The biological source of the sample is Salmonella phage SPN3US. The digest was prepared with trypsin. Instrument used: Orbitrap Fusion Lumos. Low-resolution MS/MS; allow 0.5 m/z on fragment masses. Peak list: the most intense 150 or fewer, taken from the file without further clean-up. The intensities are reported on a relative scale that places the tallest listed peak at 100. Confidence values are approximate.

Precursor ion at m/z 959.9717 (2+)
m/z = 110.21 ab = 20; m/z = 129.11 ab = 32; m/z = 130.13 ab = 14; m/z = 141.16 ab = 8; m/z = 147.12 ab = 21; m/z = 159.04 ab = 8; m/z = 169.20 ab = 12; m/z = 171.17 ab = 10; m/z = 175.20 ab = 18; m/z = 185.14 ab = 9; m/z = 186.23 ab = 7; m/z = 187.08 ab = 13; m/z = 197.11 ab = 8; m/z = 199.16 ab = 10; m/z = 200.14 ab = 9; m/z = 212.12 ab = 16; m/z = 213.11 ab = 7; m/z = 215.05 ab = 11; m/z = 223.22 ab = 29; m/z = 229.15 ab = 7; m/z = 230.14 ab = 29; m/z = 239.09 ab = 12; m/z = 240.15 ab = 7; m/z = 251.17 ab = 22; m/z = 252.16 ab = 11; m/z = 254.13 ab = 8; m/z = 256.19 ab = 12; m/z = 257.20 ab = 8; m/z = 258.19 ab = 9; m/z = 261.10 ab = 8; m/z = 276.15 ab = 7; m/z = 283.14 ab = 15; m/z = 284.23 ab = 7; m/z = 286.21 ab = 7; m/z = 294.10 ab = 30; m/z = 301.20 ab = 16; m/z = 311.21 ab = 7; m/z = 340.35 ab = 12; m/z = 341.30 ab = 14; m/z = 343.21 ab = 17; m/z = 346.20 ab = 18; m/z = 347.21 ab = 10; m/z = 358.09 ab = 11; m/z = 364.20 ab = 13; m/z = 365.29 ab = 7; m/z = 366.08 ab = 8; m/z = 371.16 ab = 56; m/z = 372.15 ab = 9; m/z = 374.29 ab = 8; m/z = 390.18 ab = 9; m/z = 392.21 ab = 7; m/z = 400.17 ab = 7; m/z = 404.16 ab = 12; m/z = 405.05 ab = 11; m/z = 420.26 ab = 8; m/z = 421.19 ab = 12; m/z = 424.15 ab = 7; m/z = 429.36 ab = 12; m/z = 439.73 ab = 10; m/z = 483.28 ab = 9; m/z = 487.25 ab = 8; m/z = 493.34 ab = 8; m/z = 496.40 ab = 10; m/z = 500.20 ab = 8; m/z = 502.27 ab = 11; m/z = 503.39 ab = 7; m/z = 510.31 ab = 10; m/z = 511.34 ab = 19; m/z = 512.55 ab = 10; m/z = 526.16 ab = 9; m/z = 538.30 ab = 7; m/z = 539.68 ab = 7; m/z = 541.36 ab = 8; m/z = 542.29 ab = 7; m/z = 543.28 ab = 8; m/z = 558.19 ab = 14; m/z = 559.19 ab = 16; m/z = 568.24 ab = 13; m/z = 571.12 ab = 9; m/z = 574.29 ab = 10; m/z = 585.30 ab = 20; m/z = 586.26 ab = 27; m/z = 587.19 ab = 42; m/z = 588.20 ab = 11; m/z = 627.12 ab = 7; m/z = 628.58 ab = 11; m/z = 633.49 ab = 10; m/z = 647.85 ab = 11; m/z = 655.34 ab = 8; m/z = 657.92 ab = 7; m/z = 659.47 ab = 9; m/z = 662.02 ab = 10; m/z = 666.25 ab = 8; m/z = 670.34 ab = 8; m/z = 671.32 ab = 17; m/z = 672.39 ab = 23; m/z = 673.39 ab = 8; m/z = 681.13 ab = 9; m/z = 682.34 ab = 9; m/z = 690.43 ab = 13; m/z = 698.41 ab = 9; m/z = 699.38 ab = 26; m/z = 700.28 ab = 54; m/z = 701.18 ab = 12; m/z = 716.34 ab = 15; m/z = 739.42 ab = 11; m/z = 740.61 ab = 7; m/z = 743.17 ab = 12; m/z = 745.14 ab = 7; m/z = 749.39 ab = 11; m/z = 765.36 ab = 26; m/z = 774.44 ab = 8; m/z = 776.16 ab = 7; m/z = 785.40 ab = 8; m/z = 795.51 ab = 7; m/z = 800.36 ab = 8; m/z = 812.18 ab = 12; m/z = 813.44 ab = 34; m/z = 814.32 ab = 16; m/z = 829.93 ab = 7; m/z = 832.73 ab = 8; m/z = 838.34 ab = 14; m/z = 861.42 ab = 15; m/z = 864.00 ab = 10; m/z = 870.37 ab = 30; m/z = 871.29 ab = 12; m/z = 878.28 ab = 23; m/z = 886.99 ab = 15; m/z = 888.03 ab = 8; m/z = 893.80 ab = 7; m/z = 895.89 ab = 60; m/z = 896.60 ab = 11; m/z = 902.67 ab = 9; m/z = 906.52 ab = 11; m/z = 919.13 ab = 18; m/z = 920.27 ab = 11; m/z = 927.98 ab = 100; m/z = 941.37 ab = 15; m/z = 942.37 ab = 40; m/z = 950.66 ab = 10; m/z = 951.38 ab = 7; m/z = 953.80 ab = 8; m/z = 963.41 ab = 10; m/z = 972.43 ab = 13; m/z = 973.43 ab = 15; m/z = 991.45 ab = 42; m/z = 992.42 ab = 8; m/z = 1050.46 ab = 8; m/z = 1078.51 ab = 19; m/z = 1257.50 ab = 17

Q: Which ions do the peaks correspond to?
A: 147.12 [y1], 294.10 [y2], 215.05 [b2], 371.16 [b3], 765.36 [b7], 991.45 [b9], 1078.51 [b10], 813.44 [b15(2+)], 129.11 [y1-H2O], 276.15 [y2-H2O], 404.16 [y3-H2O], 197.11 [b2-H2O], 861.42 [b8-NH3], 187.08 [a2], 343.21 [a3], 372.15 [b3 13C], 992.42 [b9 13C]

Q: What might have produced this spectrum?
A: DVRPPAELISSM[Oxidation]NAQM[Oxidation]K
Conf.: confident
Alternative assignments: none in contention